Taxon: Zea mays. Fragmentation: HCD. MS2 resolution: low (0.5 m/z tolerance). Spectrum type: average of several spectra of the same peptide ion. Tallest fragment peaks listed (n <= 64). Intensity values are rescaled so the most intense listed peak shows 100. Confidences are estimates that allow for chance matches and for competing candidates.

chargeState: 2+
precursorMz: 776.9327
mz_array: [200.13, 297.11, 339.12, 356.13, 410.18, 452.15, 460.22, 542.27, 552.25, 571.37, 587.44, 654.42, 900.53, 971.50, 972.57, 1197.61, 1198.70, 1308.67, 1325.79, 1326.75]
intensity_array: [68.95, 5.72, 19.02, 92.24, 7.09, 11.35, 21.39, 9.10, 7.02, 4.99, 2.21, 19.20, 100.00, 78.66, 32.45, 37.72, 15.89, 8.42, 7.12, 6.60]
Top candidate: NLQLLAPDEVELAK
Estimated probability: 0.90
Mods: none
Molecular formula: C69H117N17O23
Matched intensity: 95%
Fragment ions: y4 = 460.22, y8 = 900.53, y9 = 971.50, y11 = 1197.61, y12 = 1325.79, b3 = 356.13, y5-NH3 = 542.27, y12-NH3 = 1308.67, y12-H2O++ = 654.42, b3-NH3 = 339.12, b4-NH3 = 452.15, a2 = 200.13, y9 M+1 = 972.57, y11 M+1 = 1198.70, y12 M+1 = 1326.75